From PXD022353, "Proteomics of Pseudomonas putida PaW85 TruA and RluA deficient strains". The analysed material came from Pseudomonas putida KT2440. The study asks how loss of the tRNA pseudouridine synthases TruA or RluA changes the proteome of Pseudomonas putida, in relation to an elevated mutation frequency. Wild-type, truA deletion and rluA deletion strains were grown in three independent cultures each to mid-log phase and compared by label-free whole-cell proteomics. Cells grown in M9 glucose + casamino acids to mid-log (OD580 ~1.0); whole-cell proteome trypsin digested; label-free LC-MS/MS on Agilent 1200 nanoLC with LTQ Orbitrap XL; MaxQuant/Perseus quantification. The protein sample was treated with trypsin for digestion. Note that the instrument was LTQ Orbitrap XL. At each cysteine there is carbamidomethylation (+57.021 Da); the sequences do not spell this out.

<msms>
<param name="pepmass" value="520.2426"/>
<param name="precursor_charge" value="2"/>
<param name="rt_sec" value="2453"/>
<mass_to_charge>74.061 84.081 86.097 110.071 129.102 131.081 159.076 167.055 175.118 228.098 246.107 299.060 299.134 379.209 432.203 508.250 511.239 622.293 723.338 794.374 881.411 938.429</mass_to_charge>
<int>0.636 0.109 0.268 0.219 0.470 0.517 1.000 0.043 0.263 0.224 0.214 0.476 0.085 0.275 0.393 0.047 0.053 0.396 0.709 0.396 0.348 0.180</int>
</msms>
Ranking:
1. TGSATNEGFR, firm, 99%
PTMs: none | Error: -2.3 ppm | Bond coverage: 8 of 9 | From protein: Outer membrane ferripyoverdine receptor FpvA, TonB-dependent (fpvA, Q88F81) | Position in protein: 420-429 | Taxon: Pseudomonas putida | Observed mass: 1038.471 Da
Fragment matches: a1 74.06; a2 131.08; b2 159.08; y1 175.12; b3-H2O 228.10; b3 246.11; b4-H2O 299.13; y3 379.21; y8-H2O++ 432.20; y4 508.25; prec-H2O++ 511.24; y5 622.29; y6 723.34; y7 794.37; y8 881.41; y9 938.43